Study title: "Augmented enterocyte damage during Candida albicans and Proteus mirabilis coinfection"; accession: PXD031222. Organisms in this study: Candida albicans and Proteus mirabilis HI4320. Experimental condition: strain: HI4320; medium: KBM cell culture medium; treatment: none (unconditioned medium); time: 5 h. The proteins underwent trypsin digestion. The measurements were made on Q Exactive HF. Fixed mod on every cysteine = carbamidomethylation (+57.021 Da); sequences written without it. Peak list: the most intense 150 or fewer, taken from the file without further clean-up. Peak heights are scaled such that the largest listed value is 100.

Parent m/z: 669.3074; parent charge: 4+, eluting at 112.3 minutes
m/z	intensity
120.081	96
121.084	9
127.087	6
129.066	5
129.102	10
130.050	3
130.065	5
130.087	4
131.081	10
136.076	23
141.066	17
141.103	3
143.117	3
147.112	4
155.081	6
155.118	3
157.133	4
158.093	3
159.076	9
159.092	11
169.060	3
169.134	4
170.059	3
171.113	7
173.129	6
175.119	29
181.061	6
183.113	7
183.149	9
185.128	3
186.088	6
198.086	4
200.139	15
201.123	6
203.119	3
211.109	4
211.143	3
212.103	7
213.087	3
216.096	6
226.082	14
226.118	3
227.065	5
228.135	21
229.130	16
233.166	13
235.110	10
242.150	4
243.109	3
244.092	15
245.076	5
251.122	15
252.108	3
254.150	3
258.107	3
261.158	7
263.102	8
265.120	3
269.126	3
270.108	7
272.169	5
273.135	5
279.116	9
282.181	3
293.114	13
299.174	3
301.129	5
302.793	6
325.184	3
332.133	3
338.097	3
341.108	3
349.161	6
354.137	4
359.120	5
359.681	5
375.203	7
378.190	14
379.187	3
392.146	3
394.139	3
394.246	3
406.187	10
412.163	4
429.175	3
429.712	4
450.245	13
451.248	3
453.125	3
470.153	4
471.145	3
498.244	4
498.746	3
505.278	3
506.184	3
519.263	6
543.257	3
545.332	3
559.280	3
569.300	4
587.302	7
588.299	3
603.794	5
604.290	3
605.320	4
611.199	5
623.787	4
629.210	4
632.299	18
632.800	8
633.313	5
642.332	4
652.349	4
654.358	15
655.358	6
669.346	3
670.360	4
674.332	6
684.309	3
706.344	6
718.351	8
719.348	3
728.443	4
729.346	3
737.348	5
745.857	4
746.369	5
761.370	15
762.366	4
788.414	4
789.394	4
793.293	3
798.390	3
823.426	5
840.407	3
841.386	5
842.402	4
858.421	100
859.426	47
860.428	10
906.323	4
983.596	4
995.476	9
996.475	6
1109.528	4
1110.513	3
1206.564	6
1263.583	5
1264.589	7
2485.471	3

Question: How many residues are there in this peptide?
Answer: Its length is 24 residues.

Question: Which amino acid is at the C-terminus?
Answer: Arginine (R).

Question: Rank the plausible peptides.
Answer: GTENEDFMFLNLGPNHPSSHGAFR [99%]

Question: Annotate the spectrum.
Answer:
y1 +R 175.119
y4 +GAF 450.245
y5 +H 587.302
y6 +S 674.332
y7 +S 761.370
y8 +P 858.421
y8 2+ 429.712
y9 +H 995.476
y9 2+ 498.244
y10 +N 1109.528
y11 +P 1206.564
y11 2+ 603.794
y12 +G 1263.583
y12 2+ 632.299
y14 2+ +NL 745.857
b2 +GT 159.076
b7 793.293
y1-NH3 158.093
y8-H2O 840.407
y8-NH3 841.386
y12-NH3 2+ 623.787
y14-NH3 2+ 737.348
b2-H2O 141.066
b3-H2O 270.108
b6-NH3 629.210
b8-H2O 906.323
a2 131.081
internal GP-CO 127.087
internal GA 129.066
internal LG-CO 143.117
internal GP 155.081
internal LG 171.113
internal LN-CO 200.139
internal PN 212.103
internal EN-CO 216.096
internal EN-H2O 226.082
internal ED-H2O 227.065
internal LN 228.135
internal FL-CO 233.166
internal EN 244.092
internal ED 245.076
internal FM-CO 251.122
internal NH 252.108
internal FL 261.158
internal DF 263.102
internal FM 279.116
internal NED-H2O 341.108
internal PNH 349.161
internal NED 359.120
internal FLN 375.203
internal EDF 392.146
internal DFM 394.139
internal NEDF 506.184
immonium F 120.081
immonium F 13C 121.084
y4 13C 451.248
y9 2+ 13C 498.746
y11 2+ 13C 604.290
y12 2+ 13C 632.800
y7 13C 762.366
y8 13C 859.426
y8 13C2 860.428
y9 13C 996.475
y12 13C 1264.589

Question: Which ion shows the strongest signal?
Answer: You are looking at y8 at m/z 858.421, which corresponds to the last 8 residues (PSSHGAFR), charge 1+.

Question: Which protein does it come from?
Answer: NADH-quinone oxidoreductase subunit C/D (nuoC, B4EZC8, Proteus mirabilis), residues 208 to 231.

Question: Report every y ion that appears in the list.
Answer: y1, y4, y5, y6, y7, y8, y9, y10, y11, y12 and y14.

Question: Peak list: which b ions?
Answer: b2 and b7.